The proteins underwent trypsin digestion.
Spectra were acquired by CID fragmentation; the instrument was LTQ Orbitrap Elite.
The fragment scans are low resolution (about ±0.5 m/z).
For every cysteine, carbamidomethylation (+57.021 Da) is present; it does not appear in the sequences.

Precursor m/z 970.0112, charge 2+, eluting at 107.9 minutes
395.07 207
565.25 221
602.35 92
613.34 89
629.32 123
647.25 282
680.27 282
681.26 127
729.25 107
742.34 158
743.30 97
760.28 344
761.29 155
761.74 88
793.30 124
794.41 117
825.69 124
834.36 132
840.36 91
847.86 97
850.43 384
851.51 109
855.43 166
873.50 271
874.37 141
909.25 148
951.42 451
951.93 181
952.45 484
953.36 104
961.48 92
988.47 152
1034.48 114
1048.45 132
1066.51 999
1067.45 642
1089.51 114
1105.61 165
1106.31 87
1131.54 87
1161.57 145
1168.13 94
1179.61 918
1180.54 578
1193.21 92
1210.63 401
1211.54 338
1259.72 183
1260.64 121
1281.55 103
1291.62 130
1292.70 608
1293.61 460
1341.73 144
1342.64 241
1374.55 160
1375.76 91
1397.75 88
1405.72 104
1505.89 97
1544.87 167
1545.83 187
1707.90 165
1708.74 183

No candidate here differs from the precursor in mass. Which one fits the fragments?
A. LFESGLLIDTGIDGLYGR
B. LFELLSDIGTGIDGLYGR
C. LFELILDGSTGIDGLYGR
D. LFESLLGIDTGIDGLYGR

A.

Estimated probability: 0.99
Assignments: 1066.51: y10+ | 1179.61: y11+ | 1067.45: y10+ 13C | 1292.70: y12+ | 1180.54: y11+ 13C | 1293.61: y12+ 13C | 951.42: y9+ | 850.43: y8+ | 760.28: b7+ | 647.25: b6+ | 680.27: y6+ | 873.50: b8+ | 565.25: y5+ | 395.07: y3+ | 1545.83: b15+ 13C | 1708.74: b16+ 13C | 1259.72: b12+ | 1544.87: b15+ | 855.43: b8-H2O+ | 1707.90: b16+ | 1374.55: b13+ | 742.34: b7-H2O+ | 761.29: b7+ 13C | 988.47: b9+ | 1161.57: y11-H2O+ | 874.37: b8+ 13C | 1048.45: y10-H2O+ | 681.26: y6+ 13C | 793.30: y7+ | 629.32: b6-H2O+ | 1260.64: b12+ 13C | 1089.51: b10+ | 851.51: y8+ 13C | 1405.72: y13+ | 743.30: b7-H2O+ 13C